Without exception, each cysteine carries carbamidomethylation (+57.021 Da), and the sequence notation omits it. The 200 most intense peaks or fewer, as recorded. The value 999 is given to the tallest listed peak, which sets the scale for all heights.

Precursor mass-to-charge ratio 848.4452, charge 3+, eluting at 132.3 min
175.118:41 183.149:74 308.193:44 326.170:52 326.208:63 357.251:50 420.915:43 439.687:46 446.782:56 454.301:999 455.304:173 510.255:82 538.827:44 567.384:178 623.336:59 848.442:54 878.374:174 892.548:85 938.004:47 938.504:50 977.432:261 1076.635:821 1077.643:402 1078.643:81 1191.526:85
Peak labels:
| m/z | ion |
|---|---|
| 357.251 | y3 +PIK |
| 454.301 | y4 +P |
| 567.384 | y5 +I |
| 892.548 | y8 +PLD |
| 446.782 | y8 2+ |
| 1076.635 | y10 +PS |
| 538.827 | y10 2+ |
| 878.374 | b8 |
| 977.432 | b9 +V |
| 1191.526 | b11 +VD |
| 848.442 | p 3+ |
| 326.170 | internal PLD |
| 510.255 | internal PSPLD |
| 623.336 | internal PSPLDI |
| 455.304 | y4 M+1 |
| 1077.643 | y10 M+1 |
| 1078.643 | y10 M+2 |
Potential peptides:
1) GVQM(ox)M(ox)LDAVVDYLPSPLDIPPIK: 0.90
PTMs: oxidation on M4 and oxidation on M5
Elemental formula: C115H187N25O35S2
Theoretical neutral mass: 2542.3063 Da
Protein's organism: Streptococcus mutans
Neutral mass: 2542.314 Da

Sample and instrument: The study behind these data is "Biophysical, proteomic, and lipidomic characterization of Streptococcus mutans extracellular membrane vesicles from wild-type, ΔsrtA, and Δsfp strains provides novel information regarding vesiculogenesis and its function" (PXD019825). Material from Streptococcus mutans serotype C was analysed. Sample details: material: cytoplasmic membrane; medium: Terleckyj defined medium; genotype: sfp deletion. Proteolysis: trypsin. Analysis was carried out on Q Exactive HF.